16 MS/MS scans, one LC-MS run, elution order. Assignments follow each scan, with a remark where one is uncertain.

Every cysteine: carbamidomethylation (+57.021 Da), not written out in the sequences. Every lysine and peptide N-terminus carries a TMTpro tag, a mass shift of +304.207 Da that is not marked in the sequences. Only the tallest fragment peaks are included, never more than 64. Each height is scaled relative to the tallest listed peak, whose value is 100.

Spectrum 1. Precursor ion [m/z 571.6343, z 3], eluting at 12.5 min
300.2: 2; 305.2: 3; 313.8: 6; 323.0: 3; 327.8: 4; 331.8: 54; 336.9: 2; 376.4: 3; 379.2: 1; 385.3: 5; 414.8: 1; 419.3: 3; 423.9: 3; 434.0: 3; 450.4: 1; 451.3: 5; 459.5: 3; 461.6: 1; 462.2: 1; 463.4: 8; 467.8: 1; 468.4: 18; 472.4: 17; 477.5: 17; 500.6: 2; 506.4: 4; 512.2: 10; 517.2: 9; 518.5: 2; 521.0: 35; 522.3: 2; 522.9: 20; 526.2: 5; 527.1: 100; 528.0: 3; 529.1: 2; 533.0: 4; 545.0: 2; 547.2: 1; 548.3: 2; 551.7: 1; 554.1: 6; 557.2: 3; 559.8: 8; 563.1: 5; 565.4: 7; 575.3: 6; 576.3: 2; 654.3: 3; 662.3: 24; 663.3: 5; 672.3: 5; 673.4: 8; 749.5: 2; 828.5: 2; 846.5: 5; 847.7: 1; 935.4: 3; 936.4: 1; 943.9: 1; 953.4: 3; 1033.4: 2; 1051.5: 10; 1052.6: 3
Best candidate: NSS(+79.97)PPPSPNK [0.90] or NS(+79.97)SPPPSPNK [0.05]
Positional isomers that this scan does not fully resolve.
Species: Mus musculus
Neutral mass: 1711.881 Da
Assigned peaks under the best match: y(1) = 451.3, y(2) = 565.4, y(3) = 662.3, y(3)++ = 331.8, y(4) = 749.5, y(5) = 846.5, y(5)++ = 423.9, y(6)++ = 472.4, y(7)++ = 521.0, b(1) = 419.3, b(2) = 506.4, b(3) = 673.4, b(7) = 1051.5, y(2)-NH3 = 548.3, y(6)-H2O++ = 463.4, b(3)-H3PO4 = 575.3, b(4)-H3PO4 = 672.3, b(5)-H3PO4++ = 385.3, b(7)-H3PO4++ = 477.5, b(7)-H2O++ = 517.2, b(3)-H3PO4 isotope = 576.3, y(3) isotope = 663.3, y(5) isotope = 847.7, b(7) isotope = 1052.6

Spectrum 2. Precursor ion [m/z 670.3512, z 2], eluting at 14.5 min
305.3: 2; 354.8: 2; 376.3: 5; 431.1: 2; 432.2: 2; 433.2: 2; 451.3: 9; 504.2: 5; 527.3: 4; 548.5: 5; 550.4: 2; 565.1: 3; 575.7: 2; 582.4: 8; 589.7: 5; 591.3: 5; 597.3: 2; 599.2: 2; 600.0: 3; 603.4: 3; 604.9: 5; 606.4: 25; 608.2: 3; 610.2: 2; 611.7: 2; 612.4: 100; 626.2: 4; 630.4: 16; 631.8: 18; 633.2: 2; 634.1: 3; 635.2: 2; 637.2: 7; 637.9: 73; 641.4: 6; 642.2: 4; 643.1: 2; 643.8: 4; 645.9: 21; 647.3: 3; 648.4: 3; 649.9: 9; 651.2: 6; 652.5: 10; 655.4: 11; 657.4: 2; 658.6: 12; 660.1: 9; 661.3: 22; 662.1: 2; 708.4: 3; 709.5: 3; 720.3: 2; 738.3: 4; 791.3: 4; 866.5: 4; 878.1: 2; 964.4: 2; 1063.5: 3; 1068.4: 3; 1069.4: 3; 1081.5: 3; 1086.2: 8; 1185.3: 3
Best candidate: AGASS(+79.97)MK [0.85]
Species: Mus musculus
Neutral mass: 1338.688 Da
Assigned peaks: y(1) = 451.3, y(2) = 582.4, y(6) = 964.4, b(1) = 376.3, b(3) = 504.2, b(4) = 591.3, y(3)-H3PO4 = 651.2, y(4)-H3PO4 = 738.3, y(6)-H3PO4 = 866.5, b(6)-H3PO4 = 791.3, p-H2O++ = 661.3

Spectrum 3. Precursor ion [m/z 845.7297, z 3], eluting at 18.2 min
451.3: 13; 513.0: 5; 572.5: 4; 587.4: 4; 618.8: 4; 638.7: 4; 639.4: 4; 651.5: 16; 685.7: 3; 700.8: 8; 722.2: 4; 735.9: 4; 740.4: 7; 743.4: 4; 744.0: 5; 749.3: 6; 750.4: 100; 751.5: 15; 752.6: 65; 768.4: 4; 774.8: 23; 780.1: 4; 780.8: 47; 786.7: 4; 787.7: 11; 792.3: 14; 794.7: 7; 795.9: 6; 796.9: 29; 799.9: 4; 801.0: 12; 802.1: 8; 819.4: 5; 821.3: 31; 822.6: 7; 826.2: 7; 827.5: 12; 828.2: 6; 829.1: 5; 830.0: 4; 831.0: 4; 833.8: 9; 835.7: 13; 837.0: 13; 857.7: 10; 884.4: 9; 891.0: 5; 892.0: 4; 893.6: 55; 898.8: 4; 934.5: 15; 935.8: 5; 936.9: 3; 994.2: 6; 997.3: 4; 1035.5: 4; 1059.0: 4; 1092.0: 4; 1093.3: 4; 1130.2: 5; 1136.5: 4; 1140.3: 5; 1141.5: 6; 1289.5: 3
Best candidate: GSETGSET(+79.97)HESDLAPSDK [0.75] or GSETGSETHES(+79.97)DLAPSDK [0.10] or GS(+79.97)ETGSETHESDLAPSDK [0.05]
Positional isomers that this scan does not fully resolve.
Species: Mus musculus
Neutral mass: 2534.167 Da
Assigned peaks under the best match: y(1) = 451.3, y(4) = 750.4, y(5) = 821.3, y(6) = 934.5, y(8) = 1136.5, b(10)++ = 700.8, b(13)++ = 857.7, b(14)++ = 893.6, y(11)-H3PO4++ = 743.4, b(10)-H3PO4++ = 651.5, b(12)-H3PO4++ = 752.6, b(14)-H2O++ = 884.4, b(17)-H3PO4++ = 994.2, y(11)++ or b(12)-H2O++ = 792.3, y(4) isotope = 751.5

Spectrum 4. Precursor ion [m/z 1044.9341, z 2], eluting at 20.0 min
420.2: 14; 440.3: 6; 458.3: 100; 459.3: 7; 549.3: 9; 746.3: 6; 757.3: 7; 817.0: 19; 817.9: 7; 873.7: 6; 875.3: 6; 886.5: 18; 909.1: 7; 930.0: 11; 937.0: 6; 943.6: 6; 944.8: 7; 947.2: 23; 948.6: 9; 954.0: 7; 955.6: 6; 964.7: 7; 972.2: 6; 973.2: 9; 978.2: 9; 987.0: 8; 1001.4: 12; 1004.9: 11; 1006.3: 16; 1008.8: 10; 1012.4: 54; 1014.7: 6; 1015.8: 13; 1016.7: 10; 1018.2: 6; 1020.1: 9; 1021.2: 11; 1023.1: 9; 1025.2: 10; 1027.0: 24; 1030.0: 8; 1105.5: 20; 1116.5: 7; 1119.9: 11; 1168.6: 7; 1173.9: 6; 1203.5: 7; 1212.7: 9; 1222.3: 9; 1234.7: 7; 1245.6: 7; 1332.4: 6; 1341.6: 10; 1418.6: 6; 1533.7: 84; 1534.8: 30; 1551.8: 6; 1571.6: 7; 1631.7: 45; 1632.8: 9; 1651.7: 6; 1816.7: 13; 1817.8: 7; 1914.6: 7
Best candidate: DEGAS(+79.97)EDDELADPADR [0.99]
Species: Mus musculus
Neutral mass: 2087.854 Da
Assigned peaks: y(4) = 458.3, y(7) = 757.3, y(8) = 886.5, y(9) = 1001.4, y(10) = 1116.5, y(11) = 1245.6, b(1) = 420.2, b(2) = 549.3, b(6) = 973.2, b(8) = 1203.5, b(9) = 1332.4, b(12) = 1631.7, b(15) = 1914.6, y(4)-H2O = 440.3, y(15)-H3PO4 = 1571.6, y(15)-H2O = 1651.7, b(5)-H3PO4 = 746.3, b(6)-H3PO4 = 875.3, b(6)-H2O = 955.6, b(8)-H3PO4 = 1105.5, b(9)-H3PO4 = 1234.7, b(11)-H3PO4 = 1418.6, b(12)-H3PO4 = 1533.7, b(15)-H3PO4 = 1816.7, y(4) isotope = 459.3, b(12)-H3PO4 isotope = 1534.8, b(12) isotope = 1632.8, b(15)-H3PO4 isotope = 1817.8

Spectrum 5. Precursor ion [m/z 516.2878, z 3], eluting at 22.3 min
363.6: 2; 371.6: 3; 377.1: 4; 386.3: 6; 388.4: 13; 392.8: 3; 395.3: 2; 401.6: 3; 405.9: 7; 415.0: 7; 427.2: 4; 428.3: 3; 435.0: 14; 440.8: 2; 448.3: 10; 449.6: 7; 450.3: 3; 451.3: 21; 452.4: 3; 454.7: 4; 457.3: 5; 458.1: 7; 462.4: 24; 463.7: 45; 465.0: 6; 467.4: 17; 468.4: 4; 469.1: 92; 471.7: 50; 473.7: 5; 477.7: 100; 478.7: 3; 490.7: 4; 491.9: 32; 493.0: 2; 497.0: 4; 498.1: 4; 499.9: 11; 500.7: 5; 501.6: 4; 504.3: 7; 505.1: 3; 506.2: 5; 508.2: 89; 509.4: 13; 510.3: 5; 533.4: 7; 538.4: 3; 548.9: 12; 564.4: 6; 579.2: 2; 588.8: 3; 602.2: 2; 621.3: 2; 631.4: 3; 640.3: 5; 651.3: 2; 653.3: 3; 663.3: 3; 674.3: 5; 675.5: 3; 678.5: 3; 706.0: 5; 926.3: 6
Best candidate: AQTS(+79.97)PGLGK [0.80] or AQT(+79.97)SPGLGK [0.20]
Positional isomers that this scan does not fully resolve.
Species: Mus musculus
Neutral mass: 1545.842 Da
Assigned peaks under the best match: y(1) = 451.3, y(2) = 508.2, y(3) = 621.3, y(4) = 678.5, y(5)++ = 388.4, y(6)++ = 471.7, b(2) = 504.3, b(5)++ = 435.0, b(6) = 926.3, b(6)++ = 463.7, b(8)++ = 548.9, b(4)-H3PO4 = 674.3, b(8)-H3PO4++ = 499.9, y(1) isotope = 452.4, b(2) isotope = 505.1, b(4)-H3PO4 isotope = 675.5

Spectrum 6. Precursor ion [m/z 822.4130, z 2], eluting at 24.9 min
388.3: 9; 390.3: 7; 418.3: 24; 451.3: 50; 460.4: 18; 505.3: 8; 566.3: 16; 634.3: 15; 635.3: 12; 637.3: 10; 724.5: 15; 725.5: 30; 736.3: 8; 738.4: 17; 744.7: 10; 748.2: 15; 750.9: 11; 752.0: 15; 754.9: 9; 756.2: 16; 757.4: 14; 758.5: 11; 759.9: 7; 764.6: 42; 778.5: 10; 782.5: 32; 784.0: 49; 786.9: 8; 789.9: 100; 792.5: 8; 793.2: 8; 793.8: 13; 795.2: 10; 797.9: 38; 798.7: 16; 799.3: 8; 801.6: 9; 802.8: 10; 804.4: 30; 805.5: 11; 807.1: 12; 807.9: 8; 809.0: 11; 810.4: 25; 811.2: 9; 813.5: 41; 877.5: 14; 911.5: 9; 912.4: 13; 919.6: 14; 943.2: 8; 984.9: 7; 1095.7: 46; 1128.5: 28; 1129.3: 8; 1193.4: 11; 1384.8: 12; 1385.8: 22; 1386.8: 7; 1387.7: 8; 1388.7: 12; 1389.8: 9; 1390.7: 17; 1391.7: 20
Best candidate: ISENYS(+79.97)DK [0.99]
Species: Mus musculus
Neutral mass: 1642.811 Da
Assigned peaks: y(1) = 451.3, y(2) = 566.3, b(1) = 418.3, b(2) = 505.3, b(3) = 634.3, b(5) = 911.5, b(7) = 1193.4, y(5)-H3PO4 = 912.4, y(7)-H3PO4 = 1128.5, a(1) = 390.3, p-H2O++ = 813.5, y(7)-H3PO4 isotope = 1129.3

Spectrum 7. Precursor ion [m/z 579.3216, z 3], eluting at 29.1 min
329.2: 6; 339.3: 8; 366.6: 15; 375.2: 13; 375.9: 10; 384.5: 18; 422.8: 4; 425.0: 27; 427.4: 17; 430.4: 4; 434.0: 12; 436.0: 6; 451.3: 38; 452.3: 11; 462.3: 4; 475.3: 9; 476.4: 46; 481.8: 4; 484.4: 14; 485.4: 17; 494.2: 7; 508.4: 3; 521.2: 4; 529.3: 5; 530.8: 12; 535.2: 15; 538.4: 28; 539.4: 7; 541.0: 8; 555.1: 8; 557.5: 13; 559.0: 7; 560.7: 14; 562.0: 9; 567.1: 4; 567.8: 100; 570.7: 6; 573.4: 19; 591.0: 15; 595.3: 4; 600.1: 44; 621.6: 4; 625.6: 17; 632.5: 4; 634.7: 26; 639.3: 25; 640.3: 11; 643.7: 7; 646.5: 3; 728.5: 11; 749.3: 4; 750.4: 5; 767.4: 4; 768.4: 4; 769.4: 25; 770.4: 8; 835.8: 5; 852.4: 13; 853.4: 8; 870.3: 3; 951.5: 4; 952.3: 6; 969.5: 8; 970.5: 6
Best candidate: SS(+79.97)PITVQTSK [0.85] or S(+79.97)SPITVQTSK [0.15]
Positional isomers that this scan does not fully resolve.
Species: Mus musculus
Neutral mass: 1734.943 Da
Assigned peaks under the best match: y(1) = 451.3, y(2) = 538.4, y(3) = 639.3, y(4) = 767.4, y(5)++ = 434.0, y(6)++ = 484.4, b(4) = 769.4, b(5) = 870.3, b(6) = 969.5, b(6)++ = 485.4, b(8)++ = 600.1, y(4)-NH3 = 750.4, b(5)-H2O = 852.4, b(6)-H2O++ = 476.4, b(8)-H2O++ = 591.0, p-H2O+++ = 573.4, y(1) isotope = 452.3, y(2) isotope = 539.4, y(3) isotope = 640.3, b(4) isotope = 770.4, b(5)-H2O isotope = 853.4, b(6) isotope = 970.5

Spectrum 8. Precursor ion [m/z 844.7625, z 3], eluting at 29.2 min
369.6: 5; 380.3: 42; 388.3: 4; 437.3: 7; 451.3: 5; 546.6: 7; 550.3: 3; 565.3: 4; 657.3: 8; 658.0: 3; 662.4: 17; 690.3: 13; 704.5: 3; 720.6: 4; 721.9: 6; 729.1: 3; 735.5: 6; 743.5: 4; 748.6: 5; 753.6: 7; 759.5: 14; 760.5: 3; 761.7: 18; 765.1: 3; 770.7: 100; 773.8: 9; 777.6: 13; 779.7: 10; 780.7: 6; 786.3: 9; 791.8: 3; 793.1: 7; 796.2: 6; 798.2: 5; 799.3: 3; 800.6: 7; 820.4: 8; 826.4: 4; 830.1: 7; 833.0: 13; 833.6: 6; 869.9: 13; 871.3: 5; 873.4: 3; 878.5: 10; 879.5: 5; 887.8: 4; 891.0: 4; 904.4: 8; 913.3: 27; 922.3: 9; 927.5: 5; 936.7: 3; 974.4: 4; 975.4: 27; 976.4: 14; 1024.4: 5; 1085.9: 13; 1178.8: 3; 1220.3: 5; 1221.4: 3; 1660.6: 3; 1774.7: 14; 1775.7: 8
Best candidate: KPASVS(+79.97)PTTPTSPTEGEAS [0.55] or KPASVSPTT(+79.97)PTSPTEGEAS [0.25] or KPASVSPT(+79.97)TPTSPTEGEAS [0.10]
Positional isomers that this scan does not fully resolve.
Species: Mus musculus
Neutral mass: 2531.266 Da
Assigned peaks under the best match: y(7) = 690.3, y(8) = 777.6, y(10) = 975.4, b(1)++ = 369.6, b(5)++ = 546.6, b(8)++ = 729.1, b(9)++ = 779.7, b(12)++ = 922.3, b(15)++ = 1085.9, b(17)++ = 1178.8, y(8)-H2O = 759.5, b(3)-H2O = 887.8, b(9)-H2O++ = 770.7, b(12)-H3PO4++ = 873.4, b(12)-H2O++ = 913.3, b(11)-H2O++ or b(11)-NH3++ = 869.9, y(9) or b(11)++ = 878.5, y(8)-H2O isotope = 760.5, y(10) isotope = 976.4

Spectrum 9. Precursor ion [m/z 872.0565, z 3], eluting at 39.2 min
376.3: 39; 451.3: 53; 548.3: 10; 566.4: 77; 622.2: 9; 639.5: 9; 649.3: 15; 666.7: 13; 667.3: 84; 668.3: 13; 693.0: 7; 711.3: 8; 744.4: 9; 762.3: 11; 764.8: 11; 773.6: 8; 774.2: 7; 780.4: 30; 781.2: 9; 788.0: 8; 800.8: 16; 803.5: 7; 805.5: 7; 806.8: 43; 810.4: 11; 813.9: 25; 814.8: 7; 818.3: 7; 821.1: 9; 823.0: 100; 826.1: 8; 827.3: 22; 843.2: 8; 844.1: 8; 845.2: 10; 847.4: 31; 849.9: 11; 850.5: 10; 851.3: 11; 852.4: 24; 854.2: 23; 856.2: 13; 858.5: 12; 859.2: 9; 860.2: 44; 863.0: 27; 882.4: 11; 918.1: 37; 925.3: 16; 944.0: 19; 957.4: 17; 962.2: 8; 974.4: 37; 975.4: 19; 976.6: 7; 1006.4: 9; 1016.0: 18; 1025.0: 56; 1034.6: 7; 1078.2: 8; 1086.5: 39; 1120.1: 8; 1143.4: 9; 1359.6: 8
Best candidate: APS(+79.97)ADMEGSEEDCALTDK [0.99]
Species: Mus musculus
Neutral mass: 2613.148 Da
Assigned peaks: y(1) = 451.3, y(2) = 566.4, y(3) = 667.3, y(4) = 780.4, y(9)++ = 693.0, y(11)++ = 764.8, y(17)++ = 1120.1, b(1) = 376.3, b(4) = 711.3, b(6) = 957.4, b(7) = 1086.5, b(8) = 1143.4, b(10) = 1359.6, b(13)++ = 882.4, b(14)++ = 918.1, b(15)++ = 974.4, b(16)++ = 1025.0, y(2)-H2O = 548.3, y(3)-H2O = 649.3, b(15)-H3PO4++ = 925.3, b(16)-H2O++ = 1016.0, y(3) isotope = 668.3, y(4) isotope = 781.2

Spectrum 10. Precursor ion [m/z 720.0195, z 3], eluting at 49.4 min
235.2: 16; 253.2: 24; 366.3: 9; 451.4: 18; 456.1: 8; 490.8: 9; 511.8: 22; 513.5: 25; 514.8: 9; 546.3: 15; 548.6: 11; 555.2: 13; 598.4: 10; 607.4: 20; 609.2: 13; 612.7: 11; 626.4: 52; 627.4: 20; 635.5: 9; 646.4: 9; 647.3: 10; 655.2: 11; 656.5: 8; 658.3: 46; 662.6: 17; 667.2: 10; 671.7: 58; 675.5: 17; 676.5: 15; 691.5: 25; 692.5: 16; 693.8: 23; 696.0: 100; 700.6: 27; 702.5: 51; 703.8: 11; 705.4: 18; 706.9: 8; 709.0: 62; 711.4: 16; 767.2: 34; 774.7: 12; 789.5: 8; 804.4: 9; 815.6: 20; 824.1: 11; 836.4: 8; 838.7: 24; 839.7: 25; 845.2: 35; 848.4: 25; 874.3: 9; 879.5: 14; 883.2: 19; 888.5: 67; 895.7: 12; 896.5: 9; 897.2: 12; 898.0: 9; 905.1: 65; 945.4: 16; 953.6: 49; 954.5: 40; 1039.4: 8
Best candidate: AHLPLGQSNS(+79.97)CGSVLPH [0.70] or AHLPLGQSNSCGS(+79.97)VLPH [0.20] or AHLPLGQS(+79.97)NSCGSVLPH [0.05]
Positional isomers that this scan does not fully resolve.
Species: Mus musculus
Neutral mass: 2157.037 Da
Assigned peaks under the best match: y(2) = 253.2, y(3) = 366.3, y(6) = 609.2, y(14)++ = 767.2, b(2) = 513.5, b(3) = 626.4, b(5) = 836.4, b(8)++ = 555.2, b(14)++ = 897.2, b(15)++ = 953.6, y(2)-H2O = 235.2, b(4)-H2O = 705.4, b(10)-H3PO4++ = 646.4, a(3) = 598.4, b(3) isotope = 627.4

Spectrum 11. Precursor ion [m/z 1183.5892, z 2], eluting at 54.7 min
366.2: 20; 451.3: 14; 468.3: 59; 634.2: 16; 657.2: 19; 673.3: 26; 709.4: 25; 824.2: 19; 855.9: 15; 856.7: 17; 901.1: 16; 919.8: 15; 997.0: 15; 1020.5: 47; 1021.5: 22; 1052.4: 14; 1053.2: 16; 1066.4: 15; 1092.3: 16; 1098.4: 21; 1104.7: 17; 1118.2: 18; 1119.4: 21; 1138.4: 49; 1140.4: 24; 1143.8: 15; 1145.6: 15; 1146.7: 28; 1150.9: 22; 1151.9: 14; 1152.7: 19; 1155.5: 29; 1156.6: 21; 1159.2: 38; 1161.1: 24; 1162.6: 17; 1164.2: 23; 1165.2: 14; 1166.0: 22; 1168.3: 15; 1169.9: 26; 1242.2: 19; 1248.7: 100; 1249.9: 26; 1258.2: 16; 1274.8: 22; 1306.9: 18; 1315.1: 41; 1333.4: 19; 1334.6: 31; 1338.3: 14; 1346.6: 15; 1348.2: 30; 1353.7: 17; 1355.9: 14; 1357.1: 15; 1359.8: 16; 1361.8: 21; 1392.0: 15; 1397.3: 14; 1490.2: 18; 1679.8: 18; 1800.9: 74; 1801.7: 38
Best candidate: YPS(+79.97)GSEIPVVEDEEK [0.55] or YPSGS(+79.97)EIPVVEDEEK [0.45]
Positional isomers that this scan does not fully resolve.
Species: Mus musculus
Neutral mass: 2365.164 Da
Assigned peaks under the best match: y(1) = 451.3, y(3) = 709.4, y(8) = 1248.7, y(9) = 1361.8, b(1) = 468.3, y(14)-H3PO4 = 1800.9, y(14)-H3PO4++ = 901.1, b(3)-H3PO4 = 634.2, b(7)-H3PO4 = 1020.5, b(7)-H3PO4 isotope = 1021.5, y(8) isotope = 1249.9

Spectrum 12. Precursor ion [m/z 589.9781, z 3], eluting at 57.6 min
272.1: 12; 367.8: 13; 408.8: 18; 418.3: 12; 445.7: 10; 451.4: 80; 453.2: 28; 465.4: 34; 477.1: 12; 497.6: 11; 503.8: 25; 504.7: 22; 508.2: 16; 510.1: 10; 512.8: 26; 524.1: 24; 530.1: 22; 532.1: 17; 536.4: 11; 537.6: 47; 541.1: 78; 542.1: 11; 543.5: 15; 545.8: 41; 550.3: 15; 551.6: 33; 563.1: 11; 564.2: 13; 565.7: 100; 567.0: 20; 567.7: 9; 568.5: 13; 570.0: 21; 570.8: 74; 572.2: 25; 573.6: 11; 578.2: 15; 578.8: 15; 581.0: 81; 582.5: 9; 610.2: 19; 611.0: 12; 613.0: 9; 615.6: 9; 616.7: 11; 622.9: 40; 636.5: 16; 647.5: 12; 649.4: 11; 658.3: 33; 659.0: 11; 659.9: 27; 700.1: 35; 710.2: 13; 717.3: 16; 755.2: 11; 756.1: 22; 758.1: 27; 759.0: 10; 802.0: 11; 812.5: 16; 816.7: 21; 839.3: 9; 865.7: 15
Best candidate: AELVVIEDAAT(+79.97)PR [0.85]
Species: Mus musculus
Neutral mass: 1766.912 Da
Assigned peaks: y(2) = 272.1, y(3) = 453.2, y(4) = 524.1, y(6) = 710.2, y(7) = 839.3, b(4) = 717.3, b(6)++ = 465.4, b(7)++ = 530.1, b(9)++ = 622.9, b(10)++ = 658.3, b(11)-H3PO4++ = 700.1

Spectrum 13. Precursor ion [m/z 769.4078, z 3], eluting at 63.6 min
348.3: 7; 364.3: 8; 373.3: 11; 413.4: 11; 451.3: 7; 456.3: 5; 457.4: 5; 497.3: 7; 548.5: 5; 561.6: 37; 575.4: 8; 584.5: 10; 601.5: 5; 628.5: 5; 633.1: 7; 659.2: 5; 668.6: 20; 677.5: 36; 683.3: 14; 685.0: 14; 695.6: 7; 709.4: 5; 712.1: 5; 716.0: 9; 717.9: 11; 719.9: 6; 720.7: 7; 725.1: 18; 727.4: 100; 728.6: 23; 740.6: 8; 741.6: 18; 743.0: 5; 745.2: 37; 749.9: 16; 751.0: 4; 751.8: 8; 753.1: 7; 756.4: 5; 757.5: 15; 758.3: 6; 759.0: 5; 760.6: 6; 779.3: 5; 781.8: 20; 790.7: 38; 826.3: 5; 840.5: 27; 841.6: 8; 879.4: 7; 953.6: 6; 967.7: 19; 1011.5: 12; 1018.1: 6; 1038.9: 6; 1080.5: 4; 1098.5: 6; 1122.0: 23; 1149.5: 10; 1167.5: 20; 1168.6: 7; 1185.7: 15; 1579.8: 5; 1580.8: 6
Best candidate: LNS(+79.97)PTNSSPALLPSAVTPR [0.95]
Species: Mus musculus
Neutral mass: 2305.202 Da
Assigned peaks: y(3) = 373.3, y(7) = 727.4, y(7)++ = 364.3, y(8) = 840.5, y(9) = 953.6, y(11)++ = 561.6, b(6) = 1011.5, b(7) = 1098.5, b(8) = 1185.7, b(10)++ = 677.5, b(12) = 1579.8, b(12)++ = 790.7, b(16)++ = 967.7, y(7)-H2O = 709.4, b(3)-H3PO4 = 601.5, b(7)-H2O = 1080.5, b(8)-H2O = 1167.5, b(10)-H3PO4++ = 628.5, b(10)-H2O++ = 668.6, b(11)-H3PO4++ = 685.0, b(11)-H2O++ = 725.1, b(12)-H3PO4++ = 741.6, y(7) isotope = 728.6, y(8) isotope = 841.6, b(12) isotope = 1580.8

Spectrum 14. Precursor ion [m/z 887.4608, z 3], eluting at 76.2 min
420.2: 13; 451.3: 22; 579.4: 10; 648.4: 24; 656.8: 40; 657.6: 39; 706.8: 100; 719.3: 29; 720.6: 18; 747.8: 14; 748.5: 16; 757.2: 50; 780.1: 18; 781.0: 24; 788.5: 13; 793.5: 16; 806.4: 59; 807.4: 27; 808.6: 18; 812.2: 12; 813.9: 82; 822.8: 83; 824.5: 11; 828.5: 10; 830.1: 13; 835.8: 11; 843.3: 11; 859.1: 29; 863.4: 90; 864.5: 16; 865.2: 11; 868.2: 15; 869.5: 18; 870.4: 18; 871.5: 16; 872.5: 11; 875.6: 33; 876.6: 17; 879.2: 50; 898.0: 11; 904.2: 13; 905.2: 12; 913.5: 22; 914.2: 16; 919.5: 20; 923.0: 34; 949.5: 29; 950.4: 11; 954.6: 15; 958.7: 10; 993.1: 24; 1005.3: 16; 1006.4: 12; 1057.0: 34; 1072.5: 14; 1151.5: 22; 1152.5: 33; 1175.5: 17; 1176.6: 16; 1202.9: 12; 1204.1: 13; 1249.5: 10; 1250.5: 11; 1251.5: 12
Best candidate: DYPLPDVAHVTMLSAS(+79.97)QK [0.75] or DYPLPDVAHVTMLS(+79.97)ASQK [0.25]
Positional isomers that this scan does not fully resolve.
Species: Mus musculus
Neutral mass: 2659.361 Da
Assigned peaks under the best match: y(1) = 451.3, y(2) = 579.4, y(8) = 1249.5, y(12)++ = 828.5, b(1) = 420.2, b(4) = 793.5, b(6) = 1005.3, b(8) = 1175.5, b(9)++ = 656.8, b(10)++ = 706.8, b(11)++ = 757.2, b(12)++ = 822.8, b(13)++ = 879.2, y(3)-H3PO4 = 648.4, y(4)-H3PO4 = 719.3, y(5)-H3PO4 = 806.4, y(6)-H3PO4 = 919.5, y(8)-H3PO4 = 1151.5, b(17)-H3PO4++ = 1057.0, y(5)-H3PO4 isotope = 807.4, b(6) isotope = 1006.4

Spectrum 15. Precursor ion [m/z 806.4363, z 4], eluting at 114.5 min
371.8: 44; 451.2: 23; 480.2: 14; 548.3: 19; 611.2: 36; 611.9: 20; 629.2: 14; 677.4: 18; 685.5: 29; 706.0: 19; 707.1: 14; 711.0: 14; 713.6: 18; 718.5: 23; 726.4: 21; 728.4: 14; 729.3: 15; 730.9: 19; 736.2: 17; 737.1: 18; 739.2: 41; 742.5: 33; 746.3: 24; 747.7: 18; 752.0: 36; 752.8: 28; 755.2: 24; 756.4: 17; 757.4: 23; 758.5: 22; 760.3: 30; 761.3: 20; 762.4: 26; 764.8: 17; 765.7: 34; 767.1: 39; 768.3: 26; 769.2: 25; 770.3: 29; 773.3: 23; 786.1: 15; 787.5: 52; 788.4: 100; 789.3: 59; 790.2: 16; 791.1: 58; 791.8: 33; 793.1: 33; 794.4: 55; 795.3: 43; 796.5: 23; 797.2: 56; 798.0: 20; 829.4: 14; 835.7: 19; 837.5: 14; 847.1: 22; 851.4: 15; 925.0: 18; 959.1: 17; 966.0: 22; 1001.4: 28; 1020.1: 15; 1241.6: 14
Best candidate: GIPLPTGDTS(+79.97)PEPELLPGDPLPPPK [0.65] or GIPLPTGDT(+79.97)SPEPELLPGDPLPPPK [0.10] or GIPLPT(+79.97)GDTSPEPELLPGDPLPPPK [0.10]
Positional isomers that this scan does not fully resolve.
Species: Mus musculus
Neutral mass: 3221.716 Da
Assigned peaks under the best match: y(1) = 451.2, y(2) = 548.3, y(4) = 742.5, y(4)++ = 371.8, b(4) = 685.5, b(12)-H3PO4++ = 726.4, y(13)++ or y(5)-H2O = 837.5, b(17)-H3PO4++ or b(16)++ = 1001.4

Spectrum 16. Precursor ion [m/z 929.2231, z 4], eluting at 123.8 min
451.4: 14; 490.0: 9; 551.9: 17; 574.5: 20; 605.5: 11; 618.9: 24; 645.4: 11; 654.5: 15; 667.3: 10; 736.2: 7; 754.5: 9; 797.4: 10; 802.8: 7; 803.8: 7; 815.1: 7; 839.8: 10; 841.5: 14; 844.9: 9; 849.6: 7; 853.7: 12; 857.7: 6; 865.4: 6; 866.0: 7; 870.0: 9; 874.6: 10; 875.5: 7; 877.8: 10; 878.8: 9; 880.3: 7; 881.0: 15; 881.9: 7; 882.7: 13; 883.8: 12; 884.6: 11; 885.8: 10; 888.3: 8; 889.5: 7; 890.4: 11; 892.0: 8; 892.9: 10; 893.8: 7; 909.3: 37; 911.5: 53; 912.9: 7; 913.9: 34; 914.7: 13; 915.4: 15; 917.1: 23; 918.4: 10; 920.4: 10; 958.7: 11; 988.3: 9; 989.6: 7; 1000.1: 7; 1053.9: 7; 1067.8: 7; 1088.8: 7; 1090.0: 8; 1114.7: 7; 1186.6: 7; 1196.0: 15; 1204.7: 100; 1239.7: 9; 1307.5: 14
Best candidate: SM(+15.99)S(+79.97)ETGTAAAPGVSSELLSVAAQTLLSSDTK [0.35] or S(+79.97)M(+15.99)SETGTAAAPGVSSELLSVAAQTLLSSDTK [0.20] or SM(+15.99)SETGT(+79.97)AAAPGVSSELLSVAAQTLLSSDTK [0.15] or SM(+15.99)SET(+79.97)GTAAAPGVSSELLSVAAQTLLSSDTK [0.15]
Positional isomers that this scan does not fully resolve.
Species: Mus musculus
Neutral mass: 3712.863 Da
Assigned peaks under the best match: y(1) = 451.4, y(3) = 667.3, y(4) = 754.5, y(5) = 841.5, y(7) = 1067.8, y(22)++ = 1239.7, b(10) = 1307.5, b(5)-H2O = 918.4

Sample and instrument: Sample from Mus musculus. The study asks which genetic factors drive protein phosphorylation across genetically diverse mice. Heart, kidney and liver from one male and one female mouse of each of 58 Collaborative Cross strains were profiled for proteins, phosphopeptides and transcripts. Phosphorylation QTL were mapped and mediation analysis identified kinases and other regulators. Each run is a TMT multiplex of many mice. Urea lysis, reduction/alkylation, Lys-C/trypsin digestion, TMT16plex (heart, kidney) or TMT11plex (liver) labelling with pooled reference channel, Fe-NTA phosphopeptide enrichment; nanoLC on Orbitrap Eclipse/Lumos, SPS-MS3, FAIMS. Sample details: strain: Collaborative Cross strains (mixed in multiplex); material: kidney; treatment: fasted 6 hours; extract: Fe-NTA phosphopeptide enrichment; multiplexed samples: male and female mice of 58 Collaborative Cross strains plus pooled reference. The proteins underwent Lys-C digestion. The experiment used CID for fragmentation. Fragment masses are of low resolution, good to about 0.5 m/z.